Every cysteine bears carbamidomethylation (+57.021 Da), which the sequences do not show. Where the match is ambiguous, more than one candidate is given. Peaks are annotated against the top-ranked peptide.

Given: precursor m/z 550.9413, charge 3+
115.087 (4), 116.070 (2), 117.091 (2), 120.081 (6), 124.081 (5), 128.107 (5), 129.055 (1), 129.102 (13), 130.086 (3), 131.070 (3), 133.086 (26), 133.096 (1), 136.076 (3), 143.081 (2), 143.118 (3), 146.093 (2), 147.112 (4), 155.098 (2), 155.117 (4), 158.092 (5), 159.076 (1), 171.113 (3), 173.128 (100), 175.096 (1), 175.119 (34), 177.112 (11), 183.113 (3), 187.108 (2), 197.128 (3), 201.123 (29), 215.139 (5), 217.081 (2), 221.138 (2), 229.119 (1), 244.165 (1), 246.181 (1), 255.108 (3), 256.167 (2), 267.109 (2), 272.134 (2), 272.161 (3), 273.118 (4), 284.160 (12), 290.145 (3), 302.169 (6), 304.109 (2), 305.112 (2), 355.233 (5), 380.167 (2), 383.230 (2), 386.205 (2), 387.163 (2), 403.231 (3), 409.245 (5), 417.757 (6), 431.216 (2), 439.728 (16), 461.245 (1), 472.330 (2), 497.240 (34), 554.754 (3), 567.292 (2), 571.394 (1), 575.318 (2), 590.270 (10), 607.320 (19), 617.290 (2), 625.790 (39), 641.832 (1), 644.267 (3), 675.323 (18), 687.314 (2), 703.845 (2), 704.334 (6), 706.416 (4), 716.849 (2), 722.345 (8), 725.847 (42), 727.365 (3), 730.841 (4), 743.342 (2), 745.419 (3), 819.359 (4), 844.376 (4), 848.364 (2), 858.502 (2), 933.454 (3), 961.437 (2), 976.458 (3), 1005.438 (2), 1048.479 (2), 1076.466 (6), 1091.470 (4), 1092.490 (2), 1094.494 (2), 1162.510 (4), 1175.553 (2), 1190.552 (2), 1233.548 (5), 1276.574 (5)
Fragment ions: 115.087 int(AA-CO) | 120.081 Imm-F | 143.081 int(AA) | 143.118 int(VA-CO) | 158.092 y1-NH3 | 171.113 int(VA) | 173.128 a2 | 175.119 y1 | 183.113 b2-H2O | 197.128 int(LT-H2O) | 201.123 b2 | 215.139 int(LT) | 229.119 int(LD) | 272.134 y2-H2O | 272.161 int(TVA) | 273.118 y2-NH3 | 284.160 b3-H2O | 290.145 y2 | 302.169 b3 | 383.230 b4-H2O | 386.205 y3-NH3 | 387.163 int(DDR) | 403.231 y3 | 431.216 y7-NH3²⁺ | 439.728 y7²⁺ | 497.240 y8²⁺ | 554.754 y9²⁺ | 590.270 y10²⁺ | 607.320 y5 | 625.790 y11²⁺ | 675.323 y12²⁺ | 704.334 y6-H2O | 716.849 y13-H2O²⁺ | 722.345 y6 | 725.847 y13²⁺ | 1091.470 y9-NH3 | 1162.510 y10-NH3 | 1233.548 y11-NH3
First choice: SLTVAADDRDGFLDR
P(correct): 0.99
Calculated mass: 1649.8009 Da

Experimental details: The biological source of the sample is Mycolicibacterium smegmatis MC2 155. The sample: strain: MC2155; treatment: anti-FLAG co-immunoprecipitation. The proteins were cleaved with trypsin. Source instrument: Q Exactive.